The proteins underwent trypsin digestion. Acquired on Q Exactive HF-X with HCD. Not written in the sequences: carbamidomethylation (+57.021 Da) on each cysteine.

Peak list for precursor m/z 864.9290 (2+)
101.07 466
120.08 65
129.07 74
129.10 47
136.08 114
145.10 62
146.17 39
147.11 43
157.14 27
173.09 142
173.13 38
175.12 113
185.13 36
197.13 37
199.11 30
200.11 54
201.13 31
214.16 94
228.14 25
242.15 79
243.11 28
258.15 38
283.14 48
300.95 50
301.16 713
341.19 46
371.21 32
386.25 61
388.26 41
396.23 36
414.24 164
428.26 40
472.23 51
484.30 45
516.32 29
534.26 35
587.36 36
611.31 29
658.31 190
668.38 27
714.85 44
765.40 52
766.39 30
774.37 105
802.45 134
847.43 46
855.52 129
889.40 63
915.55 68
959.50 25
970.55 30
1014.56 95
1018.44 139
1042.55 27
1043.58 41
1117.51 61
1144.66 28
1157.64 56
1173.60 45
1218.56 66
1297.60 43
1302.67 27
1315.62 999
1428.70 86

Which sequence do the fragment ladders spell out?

The neutral mass calculated from the precursor m/z 864.9290 and charge 2+ is 1727.843 Da.

Start at 19.018 (water plus a proton) and follow the y series from the C-terminus:
y1 175.12: +156.10 = R
y ion 611.31: +436.19 = a gap that this step does not resolve
y ion 774.37: +163.06 = Y
y ion 889.40: +115.03 = D
y ion 1018.44: +129.04 = E
y ion 1117.51: +99.07 = V
y ion 1218.56: +101.05 = T
y ion 1315.62: +97.06 = P
y ion 1428.70: +113.08 = L/I
Between the last y ion and the whole peptide (MH+): 300.15 = a gap that this step does not resolve

Take a proton (1.007) as the start and read the b series from the N-terminus:
b2 173.09: +172.08 = a gap (could be A + T, in either order)
b3 301.16: +128.07 = Q
b4 414.24: +113.08 = L/I

So far the sequence reads [172.08]QLPTVEDY[436.19]R, with masses in place of the unread parts. L stands for leucine or isoleucine, which have the same mass.

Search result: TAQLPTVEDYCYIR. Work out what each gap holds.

TA accounts for the 172.08 gap (calc. 172.085).
C[Carbamidomethyl]YI accounts for the 436.19 gap (calc. 436.178).
Its calculated mass is 1727.819 Da, and the precursor gives 1727.843.

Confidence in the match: confident, 99%
Annotated peaks: 175.12 (y1+) | 611.31 (y4+) | 774.37 (y5+) | 889.40 (y6+) | 1018.44 (y7+) | 1117.51 (y8+) | 1218.56 (y9+) | 1315.62 (y10+) | 658.31 (y10++) | 1428.70 (y11+) | 714.85 (y11++) | 173.09 (b2+) | 301.16 (b3+) | 414.24 (b4+) | 1297.60 (y10-H2O+) | 283.14 (b3-H2O+) | 396.23 (b4-H2O+) | 145.10 (a2+) | 386.25 (a4+) | 173.13 (int(TV-CO)) | 199.11 (int(PT)) | 200.11 (int(AQ)) | 201.13 (int(TV)) | 214.16 (int(QL-CO)) | 242.15 (int(QL)) | 101.07 (Imm-Q) | 136.08 (Imm-Y)
Likely interfering peptide: GQDQNKDQTYFLNQLSQAQLQK, 3+, precursor 865.78. Ions: 147.11 (y1+) | 388.26 (y3+) | 516.32 (y4+) | 802.45 (y7+) | 1157.64 (y10+)